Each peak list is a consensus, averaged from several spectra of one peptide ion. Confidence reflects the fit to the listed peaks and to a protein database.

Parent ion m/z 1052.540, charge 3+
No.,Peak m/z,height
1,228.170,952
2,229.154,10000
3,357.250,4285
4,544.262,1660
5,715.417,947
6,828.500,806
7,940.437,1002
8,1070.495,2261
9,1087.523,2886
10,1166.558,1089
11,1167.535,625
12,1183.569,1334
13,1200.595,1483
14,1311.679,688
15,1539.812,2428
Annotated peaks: y2 +PL 229.15 | y3 +K 357.25 | y6 +C(cam)VV 715.42 | y7 +L 828.50 | y14 1539.81 | b9 940.44 | b10 +F 1087.52 | b11 +I 1200.60 | y12-NH3 1311.68 | b10-NH3 1070.50 | b11-NH3 1183.57 | internal-VK 228.17
ID: ILQGNENGNFIISTDPNTNEGVLC(cam)VVKPL, 90%
Modifications: carbamidomethylation on C24; Elemental formula: C137H223N37O46S; Share of listed intensity explained: 90%; Protein match: Desmocollin-1 (DSC1, Q08554); Protein positions: 394-422; Species: Homo sapiens

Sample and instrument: Taxonomy: Homo sapiens. Precursors were fragmented using HCD.